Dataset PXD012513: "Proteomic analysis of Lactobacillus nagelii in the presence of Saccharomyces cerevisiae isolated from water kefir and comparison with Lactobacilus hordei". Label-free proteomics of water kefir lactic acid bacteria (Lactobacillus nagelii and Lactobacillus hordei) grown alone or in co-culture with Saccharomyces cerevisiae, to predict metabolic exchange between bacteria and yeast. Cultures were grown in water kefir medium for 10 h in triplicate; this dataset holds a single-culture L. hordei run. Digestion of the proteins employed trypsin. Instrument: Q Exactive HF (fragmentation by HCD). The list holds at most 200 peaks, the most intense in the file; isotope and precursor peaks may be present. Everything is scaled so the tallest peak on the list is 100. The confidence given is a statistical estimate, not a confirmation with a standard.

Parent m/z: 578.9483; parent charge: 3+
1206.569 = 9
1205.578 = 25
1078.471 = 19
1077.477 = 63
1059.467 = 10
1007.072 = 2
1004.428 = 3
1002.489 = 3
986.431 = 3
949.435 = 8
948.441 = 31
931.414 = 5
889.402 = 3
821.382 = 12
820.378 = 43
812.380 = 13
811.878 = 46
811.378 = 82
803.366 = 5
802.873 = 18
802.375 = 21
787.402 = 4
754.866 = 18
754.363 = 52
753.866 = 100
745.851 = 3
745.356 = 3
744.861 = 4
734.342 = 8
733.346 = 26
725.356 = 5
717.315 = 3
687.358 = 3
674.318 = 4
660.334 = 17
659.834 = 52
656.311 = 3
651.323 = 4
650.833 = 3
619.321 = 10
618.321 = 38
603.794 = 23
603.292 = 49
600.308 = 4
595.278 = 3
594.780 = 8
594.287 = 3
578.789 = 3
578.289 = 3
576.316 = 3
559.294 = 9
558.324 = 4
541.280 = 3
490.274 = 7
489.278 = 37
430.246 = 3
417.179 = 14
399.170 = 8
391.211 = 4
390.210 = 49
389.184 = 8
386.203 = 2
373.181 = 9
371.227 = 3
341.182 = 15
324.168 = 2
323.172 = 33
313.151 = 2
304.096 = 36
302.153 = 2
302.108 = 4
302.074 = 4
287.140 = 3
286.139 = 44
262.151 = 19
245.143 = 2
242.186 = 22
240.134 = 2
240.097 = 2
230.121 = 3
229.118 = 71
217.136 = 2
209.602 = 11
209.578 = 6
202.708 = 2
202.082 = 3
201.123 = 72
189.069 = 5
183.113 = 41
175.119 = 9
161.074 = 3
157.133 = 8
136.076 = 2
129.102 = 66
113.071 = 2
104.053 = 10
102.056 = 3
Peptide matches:
#1 LDGMIKEQSDEVQSR (prob. 0.99)
Modifications: none
Molecular formula: C70H119N21O28S
Monoisotopic mass: 1733.8254 Da
Intensity explained: 79%
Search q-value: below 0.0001
Protein: DUF1797 domain-containing protein (BSQ49_08725, A0A3Q8CDX0)
Protein positions: 13-27
Precursor neutral mass: 1733.823 Da
Stretches of unproven order: none
Peak labels:
mz,ion
753.866,y13++
811.378,y14++
201.123,a2
229.118,b2
1077.477,y9
659.834,y11++
754.363,y13++ 13C
390.210,y3
603.292,y10++
811.878,y14++ 13C
286.139,b3
820.378,y7
618.321,y5
489.278,y4
304.096,internal DGM
948.441,y8
733.346,y6
1205.578,y10
603.794,y10++ 13C
242.186,internal IK
802.375,y7-H2O
262.151,y2
754.866,y13++ 13C2
660.334,y11++ 13C
417.179,b4
812.380,y14++ 13C2
821.382,y7 13C
104.053,M immonium
619.321,y5 13C
1059.467,y9-H2O
373.181,y3-NH3
175.119,y1
389.184,a4
399.170,b4-H2O
594.780,y10-NH3++
931.414,y8-NH3
725.356,y12++
189.069,internal GM
744.861,y13-H2O++
391.211,y3 13C
651.323,y11-NH3++
600.308,y5-H2O
787.402,b7
1002.489,b9
161.074,internal GM-CO
230.121,b2 13C
745.851,y13-H2O++ 13C2
430.246,internal GMIK
287.140,b3 13C
745.356,y13-H2O++ 13C
650.833,y11-H2O++
594.287,y10-H2O++
102.056,E immonium
595.278,y10-NH3++ 13C
371.227,internal IKE
386.203,internal KEQ
302.153,internal GMI
245.143,y4++